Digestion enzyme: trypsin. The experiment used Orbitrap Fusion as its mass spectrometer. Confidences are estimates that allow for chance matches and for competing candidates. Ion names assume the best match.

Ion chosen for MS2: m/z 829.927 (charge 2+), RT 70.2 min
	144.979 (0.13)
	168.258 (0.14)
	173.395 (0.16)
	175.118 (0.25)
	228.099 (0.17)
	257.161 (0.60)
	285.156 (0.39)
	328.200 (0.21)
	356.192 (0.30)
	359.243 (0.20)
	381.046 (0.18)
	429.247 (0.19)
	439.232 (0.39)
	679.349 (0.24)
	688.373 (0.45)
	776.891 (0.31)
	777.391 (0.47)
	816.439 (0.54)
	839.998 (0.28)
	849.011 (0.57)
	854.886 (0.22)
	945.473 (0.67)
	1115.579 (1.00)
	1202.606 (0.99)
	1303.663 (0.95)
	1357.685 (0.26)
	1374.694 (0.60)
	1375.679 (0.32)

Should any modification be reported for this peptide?
None to report.

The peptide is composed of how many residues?
It contains 17 residues.

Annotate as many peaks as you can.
[(175.118, "y1"), (359.243, "y3"), (688.373, "y6"), (816.439, "y7"), (945.473, "y8"), (1115.579, "y10"), (1202.606, "y11"), (1303.663, "y12"), (1374.694, "y13"), (285.156, "b4"), (356.192, "b5"), (439.232, "b6-H2O"), (257.161, "a4"), (328.200, "a5")]

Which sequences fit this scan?
#1 AGGVATSGLEQSQNALR 99%

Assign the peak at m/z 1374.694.
You are looking at y13 at m/z 1374.694, which corresponds to the last 13 residues (ATSGLEQSQNALR), charge 1+.

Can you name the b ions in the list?
b4 and b5.

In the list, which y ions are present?
y1, y3, y6, y7, y8, y10, y11, y12 and y13.

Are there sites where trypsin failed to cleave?
It has none.